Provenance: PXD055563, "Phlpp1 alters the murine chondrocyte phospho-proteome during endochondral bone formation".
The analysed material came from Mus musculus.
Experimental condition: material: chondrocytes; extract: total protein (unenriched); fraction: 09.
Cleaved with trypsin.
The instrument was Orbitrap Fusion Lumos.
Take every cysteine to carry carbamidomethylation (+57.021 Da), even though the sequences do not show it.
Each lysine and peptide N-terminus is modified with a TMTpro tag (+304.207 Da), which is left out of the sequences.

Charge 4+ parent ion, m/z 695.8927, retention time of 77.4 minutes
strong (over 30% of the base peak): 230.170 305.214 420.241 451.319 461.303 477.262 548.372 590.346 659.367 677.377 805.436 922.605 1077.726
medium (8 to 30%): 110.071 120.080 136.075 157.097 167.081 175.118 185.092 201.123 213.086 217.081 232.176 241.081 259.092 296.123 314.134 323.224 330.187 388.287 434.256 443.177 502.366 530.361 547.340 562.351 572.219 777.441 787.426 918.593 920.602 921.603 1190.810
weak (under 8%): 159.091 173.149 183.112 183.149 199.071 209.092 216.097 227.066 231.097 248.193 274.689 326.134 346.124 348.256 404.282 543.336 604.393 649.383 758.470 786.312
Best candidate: N[Deamidated]GLSQPSEEEVDIPKPK (confidence 0.99)
Chemical formula: C104[13C]21H205N23[15N]6O40
Calculated monoisotopic mass: 2779.5425 Da
Intensity explained: 65%
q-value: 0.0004
Protein match: Nucleolar RNA helicase 2 (Ddx21, Q9JIK5)
Position in protein: 186-202
Organism: Mus musculus
Order not fixed by the main ion series: P6-D12, P14-K15
Assignments: int(PS-CO) (157.097) | int(PS-H2O) (167.081) | int(LS-H2O) (183.112) | int(PS) (185.092) | int(SE-H2O) (199.071) | int(LS) (201.123) | int(SQ) (216.097) | int(SE) (217.081) | int(EE-CO) (231.097) | int(EE-H2O) (241.081) | int(EE) (259.092) | y2++ (274.689) | int(PSE-H2O) (296.123) | cleaved tag (305.214) | int(PSE) (314.134) | int(SEE) (346.124) | b1 (420.241) | int(PSEE) (443.177) | y1 (451.319) | b2 (477.262) | y2-H2O (530.361) | y2 (548.372) | a3 (562.351) | int(PSEEE) (572.219) | b3 (590.346) | a4 (649.383) | b4 (677.377) | y8-H2O++ (758.470) | a5 (777.441) | b5-H2O (787.426) | b5 (805.436) | y4 (1077.726) | y5 (1190.810)